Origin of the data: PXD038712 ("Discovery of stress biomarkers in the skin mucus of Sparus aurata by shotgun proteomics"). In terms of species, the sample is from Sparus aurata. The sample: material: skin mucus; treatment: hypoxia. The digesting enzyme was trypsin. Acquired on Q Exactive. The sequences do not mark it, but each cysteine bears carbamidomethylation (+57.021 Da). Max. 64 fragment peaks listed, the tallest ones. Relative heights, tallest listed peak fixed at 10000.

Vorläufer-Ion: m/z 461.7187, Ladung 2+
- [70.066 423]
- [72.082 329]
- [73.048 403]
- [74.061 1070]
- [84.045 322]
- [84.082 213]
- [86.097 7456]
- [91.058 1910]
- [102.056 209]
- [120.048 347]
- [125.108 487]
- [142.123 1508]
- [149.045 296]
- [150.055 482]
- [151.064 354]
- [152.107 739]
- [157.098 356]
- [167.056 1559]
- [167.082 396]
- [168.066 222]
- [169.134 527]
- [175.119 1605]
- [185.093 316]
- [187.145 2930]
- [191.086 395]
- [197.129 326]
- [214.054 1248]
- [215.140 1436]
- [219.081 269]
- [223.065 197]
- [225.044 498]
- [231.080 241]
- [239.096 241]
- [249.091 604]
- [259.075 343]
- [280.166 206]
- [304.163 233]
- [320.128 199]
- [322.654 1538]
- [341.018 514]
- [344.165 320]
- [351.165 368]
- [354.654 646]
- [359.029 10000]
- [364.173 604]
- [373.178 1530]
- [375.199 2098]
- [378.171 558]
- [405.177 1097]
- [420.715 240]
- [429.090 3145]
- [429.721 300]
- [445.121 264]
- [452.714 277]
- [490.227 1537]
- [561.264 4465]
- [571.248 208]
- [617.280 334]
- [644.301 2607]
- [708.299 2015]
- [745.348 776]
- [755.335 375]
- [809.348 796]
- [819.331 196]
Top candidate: LTM[Oxidation]ADAER 99%
Error: +0.3 ppm | Matched intensity: 55% | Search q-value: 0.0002 | Neutral mass: 921.423 Da
Explained peaks: 86.097 is imm. L/I | 561.264 is y5 | 187.145 is a2 | 644.301 is y6-CH4SO | 375.199 is y3 | 708.299 is y6 | 175.119 is y1 | 322.654 is y6-CH4SO^2+ | 490.227 is y4 | 373.178 is y7-CH4SO^2+ | 215.140 is b2 | 405.177 is y7^2+ | 74.061 is imm. T | 809.348 is y7 | 745.348 is y7-CH4SO | 354.654 is y6^2+ | 249.091 is TM[Oxidation] internal | 191.086 is M[Oxidation]A-CO internal | 197.129 is b2-H2O | 84.045 is imm. E-H2O | 344.165 is b3-H2O | 429.721 is prec-CH4SO^2+ | 452.714 is prec-H2O^2+ | 219.081 is M[Oxidation]A internal | 231.080 is TM[Oxidation]-H2O internal | 304.163 is y2 | 102.056 is imm. E | 320.128 is TM[Oxidation]A internal